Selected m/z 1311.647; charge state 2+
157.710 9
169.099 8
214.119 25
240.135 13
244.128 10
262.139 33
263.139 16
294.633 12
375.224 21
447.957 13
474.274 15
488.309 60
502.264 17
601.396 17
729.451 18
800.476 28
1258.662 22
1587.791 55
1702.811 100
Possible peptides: {"YVGSLSVDVDSNEQDDVAQILLDK": "strong, 90%"}
Chemical formula: C112H180N28O44
Cleavages seen: 8 of 23
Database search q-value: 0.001
Protein's organism: Arabidopsis thaliana
Stretches of unproven order: Y1-V2, G3-V9, S11-A18, D23-K24
Peaks accounted for: y15 (1702.811); y4 (488.309); y14 (1587.791); y2 (262.139); y3 (375.224); y6 (729.451); y5 (601.396); b5-18 (502.264); b2 (263.139); y2-18 (244.128)

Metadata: Sampled organism(s): Arabidopsis thaliana. Proteolysis: trypsin.